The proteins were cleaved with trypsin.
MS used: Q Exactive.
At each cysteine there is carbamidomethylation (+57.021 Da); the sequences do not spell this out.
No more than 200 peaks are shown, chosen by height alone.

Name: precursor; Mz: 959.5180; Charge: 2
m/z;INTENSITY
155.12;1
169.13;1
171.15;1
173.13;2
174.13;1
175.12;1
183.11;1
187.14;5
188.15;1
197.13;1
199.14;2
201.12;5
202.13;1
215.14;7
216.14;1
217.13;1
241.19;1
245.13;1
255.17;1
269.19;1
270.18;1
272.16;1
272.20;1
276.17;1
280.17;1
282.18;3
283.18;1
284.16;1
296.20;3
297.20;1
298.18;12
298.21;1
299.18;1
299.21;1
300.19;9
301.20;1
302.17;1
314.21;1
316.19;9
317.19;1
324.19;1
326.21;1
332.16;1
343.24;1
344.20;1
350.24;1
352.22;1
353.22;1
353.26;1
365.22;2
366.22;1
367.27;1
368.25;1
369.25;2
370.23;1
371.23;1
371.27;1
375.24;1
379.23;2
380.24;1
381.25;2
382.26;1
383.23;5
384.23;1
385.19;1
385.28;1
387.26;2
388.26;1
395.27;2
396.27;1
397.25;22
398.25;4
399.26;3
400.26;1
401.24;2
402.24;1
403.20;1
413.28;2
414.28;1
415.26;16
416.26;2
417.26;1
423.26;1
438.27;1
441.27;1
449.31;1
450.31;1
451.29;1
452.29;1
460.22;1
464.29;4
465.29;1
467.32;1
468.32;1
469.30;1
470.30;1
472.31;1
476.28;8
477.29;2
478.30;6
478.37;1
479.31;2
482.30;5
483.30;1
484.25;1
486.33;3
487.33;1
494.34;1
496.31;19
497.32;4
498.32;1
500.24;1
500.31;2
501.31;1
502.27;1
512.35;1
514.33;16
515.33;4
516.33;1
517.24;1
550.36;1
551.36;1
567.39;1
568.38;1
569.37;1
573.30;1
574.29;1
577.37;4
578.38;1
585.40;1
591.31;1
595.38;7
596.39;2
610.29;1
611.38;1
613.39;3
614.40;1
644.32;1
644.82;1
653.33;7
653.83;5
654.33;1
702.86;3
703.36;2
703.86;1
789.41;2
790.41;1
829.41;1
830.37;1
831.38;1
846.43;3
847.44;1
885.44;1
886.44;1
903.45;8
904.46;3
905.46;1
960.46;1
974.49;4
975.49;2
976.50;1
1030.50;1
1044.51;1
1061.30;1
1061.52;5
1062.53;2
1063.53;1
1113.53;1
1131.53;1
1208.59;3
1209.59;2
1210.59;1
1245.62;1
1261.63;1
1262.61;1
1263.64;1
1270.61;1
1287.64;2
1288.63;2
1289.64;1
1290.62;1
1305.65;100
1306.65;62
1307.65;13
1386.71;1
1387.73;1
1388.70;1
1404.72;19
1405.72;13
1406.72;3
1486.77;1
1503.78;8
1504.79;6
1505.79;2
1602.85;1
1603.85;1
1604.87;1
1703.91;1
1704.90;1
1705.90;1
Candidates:
1. TITVVVPFSAGGPTDTVTR	0.99
Mods: none | Formula: C85H140N22O28 | Calculated mass: 1917.0207 Da | Error: +0.4 ppm | Bonds covered: 16 of 18 | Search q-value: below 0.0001
Annotation: 175.12 is y1, 276.17 is y2, 375.24 is y3, 476.28 is y4, 591.31 is y5, 789.41 is y7, 846.43 is y8, 903.45 is y9, 974.49 is y10, 1061.52 is y11, 1208.59 is y12, 1305.65 is y13, 653.33 is y13^2+, 1404.72 is y14, 702.86 is y14^2+, 1503.78 is y15, 1602.85 is y16, 1703.91 is y17, 215.14 is b2, 316.19 is b3, 415.26 is b4, 514.33 is b5, 613.39 is b6, 573.30 is y5-H2O, 574.29 is y5-NH3, 829.41 is y8-NH3, 885.44 is y9-H2O, 1287.64 is y13-H2O, 644.32 is y13-H2O^2+, 1386.71 is y14-H2O, 197.13 is b2-H2O, 298.18 is b3-H2O, 397.25 is b4-H2O, 496.31 is b5-H2O, 595.38 is b6-H2O, 187.14 is a2, 387.26 is a4, 486.33 is a5, 585.40 is a6, 171.15 is internal-VV-CO, 173.13 is internal-TV-CO, 183.11 is internal-TV-H2O, 199.14 is internal-VV, 201.12 is internal-TV, 217.13 is internal-PF-CO, 245.13 is internal-PF, 282.18 is internal-TVV-H2O, 284.16 is internal-TVT-H2O, 296.20 is internal-VVP, 298.21 is internal-VVV, 300.19 is internal-TVV, 302.17 is internal-TVT, 314.21 is internal-ITV, 332.16 is internal-PFS, 344.20 is internal-VPF, 395.27 is internal-VVVP, 399.26 is internal-TVVV, 403.20 is internal-PFSA, 413.28 is internal-ITVV, 460.22 is internal-PFSAG, 517.24 is internal-PFSAGG, 174.13 is internal-TV-CO isotope, 188.15 is a2 isotope, 202.13 is internal-TV isotope, 216.14 is b2 isotope, 283.18 is internal-TVV-H2O isotope, 297.20 is internal-VVP isotope, 299.18 is b3-H2O isotope, 299.21 is internal-VVV isotope, 301.20 is internal-TVV isotope, 317.19 is b3 isotope, 388.26 is a4 isotope, 396.27 is internal-VVVP isotope, 398.25 is b4-H2O isotope, 400.26 is internal-TVVV isotope, 414.28 is internal-ITVV isotope, 416.26 is b4 isotope, 417.26 is b4 2nd isotope, 477.29 is y4 isotope, 487.33 is a5 isotope, 497.32 is b5-H2O isotope, 498.32 is b5-H2O 2nd isotope, 515.33 is b5 isotope, 516.33 is b5 2nd isotope, 596.39 is b6-H2O isotope, 614.40 is b6 isotope, 644.82 is y13-H2O^2+ isotope, 653.83 is y13^2+ isotope, 654.33 is y13^2+ 2nd isotope, 703.36 is y14^2+ isotope, 703.86 is y14^2+ 2nd isotope, 790.41 is y7 isotope, 847.44 is y8 isotope, 904.46 is y9 isotope, 905.46 is y9 2nd isotope, 975.49 is y10 isotope, 976.50 is y10 2nd isotope, 1062.53 is y11 isotope, 1063.53 is y11 2nd isotope, 1209.59 is y12 isotope, 1210.59 is y12 2nd isotope, 1288.63 is y13-H2O isotope, 1289.64 is y13-H2O 2nd isotope, 1306.65 is y13 isotope, 1307.65 is y13 2nd isotope, 1405.72 is y14 isotope, 1406.72 is y14 2nd isotope, 1504.79 is y15 isotope, 1505.79 is y15 2nd isotope, 1603.85 is y16 isotope, 1704.90 is y17 isotope, 1705.90 is y17 2nd isotope